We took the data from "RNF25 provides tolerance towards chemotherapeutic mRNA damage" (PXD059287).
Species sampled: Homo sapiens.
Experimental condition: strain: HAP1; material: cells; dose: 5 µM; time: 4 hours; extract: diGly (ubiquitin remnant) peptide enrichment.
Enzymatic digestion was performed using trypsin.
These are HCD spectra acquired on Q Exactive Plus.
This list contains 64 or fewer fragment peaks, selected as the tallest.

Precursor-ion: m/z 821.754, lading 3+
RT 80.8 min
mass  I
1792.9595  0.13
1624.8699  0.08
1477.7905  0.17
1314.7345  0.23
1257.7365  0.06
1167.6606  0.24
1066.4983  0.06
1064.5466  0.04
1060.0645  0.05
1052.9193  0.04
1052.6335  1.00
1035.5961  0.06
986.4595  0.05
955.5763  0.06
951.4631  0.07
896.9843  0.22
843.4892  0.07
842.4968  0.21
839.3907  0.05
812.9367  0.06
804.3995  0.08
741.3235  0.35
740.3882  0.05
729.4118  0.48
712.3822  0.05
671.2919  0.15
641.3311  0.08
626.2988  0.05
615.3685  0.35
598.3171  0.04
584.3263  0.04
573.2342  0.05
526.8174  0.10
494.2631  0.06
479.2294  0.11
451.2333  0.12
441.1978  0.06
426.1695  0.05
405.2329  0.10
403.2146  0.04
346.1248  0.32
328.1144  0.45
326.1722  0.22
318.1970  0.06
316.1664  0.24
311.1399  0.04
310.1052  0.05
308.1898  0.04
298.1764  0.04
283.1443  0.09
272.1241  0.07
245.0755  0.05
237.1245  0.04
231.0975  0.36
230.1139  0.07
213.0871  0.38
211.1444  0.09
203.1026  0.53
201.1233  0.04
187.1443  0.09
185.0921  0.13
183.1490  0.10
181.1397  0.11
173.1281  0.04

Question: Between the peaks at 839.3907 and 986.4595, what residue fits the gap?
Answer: The distance between the peaks is 147.0688, which fits the residue mass of phenylalanine (F), 147.0684.

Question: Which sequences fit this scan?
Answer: TEDPDLPAFYFDPLINPISHR(+6)
Conf.: almost certain, 99%
Alternatives: none in contention

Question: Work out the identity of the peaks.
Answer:
m/z 1052.63: y(9)
m/z 203.10: a(2)
m/z 729.41: y(6)
m/z 328.11: b(3)-H2O
m/z 213.09: b(2)-H2O
m/z 231.10: b(2)
m/z 741.32: int. PAFYFD
m/z 615.37: y(5)
m/z 346.12: b(3)
m/z 316.17: int. PAF
m/z 1167.66: y(10)
m/z 1314.73: y(11)
m/z 896.98: y(15)++
m/z 326.17: int. PDL
m/z 842.50: y(7)
m/z 1477.79: y(12)
m/z 671.29: b(6)
m/z 1792.96: y(15)
m/z 479.23: int. PAFY
m/z 181.14: y(1)
m/z 405.23: y(3)
m/z 526.82: y(9)++
m/z 183.15: int. LP-CO
m/z 283.14: int. FY-CO
m/z 211.14: int. LP
m/z 641.33: int. PDLPAF
m/z 1624.87: y(13)
m/z 441.20: int. DPDL
m/z 1035.60: y(9)-NH3
m/z 955.58: y(8)
m/z 812.94: y(13)++
m/z 318.20: y(2)
m/z 494.26: int. PDLPA
m/z 245.08: int. ED
m/z 426.17: int. YFD
m/z 573.23: int. FYFD
m/z 626.30: int. PAFYF
m/z 839.39: b(8)
m/z 986.46: b(9)
m/z 712.38: y(6)-NH3
m/z 201.12: int. IS
m/z 311.14: int. FY
m/z 308.19: y(5)++
m/z 584.33: y(10)++
m/z 298.18: int. PIS
m/z 173.13: int. IS-CO

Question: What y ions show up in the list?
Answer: y1, y2, y3, y5, y6, y7, y8, y9, y10, y11, y12, y13 and y15.

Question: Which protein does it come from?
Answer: Pre-mRNA-processing-splicing factor 8 (PRPF8, Q6P2Q9), residues 342 to 362.

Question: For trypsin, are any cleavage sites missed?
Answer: No missed sites.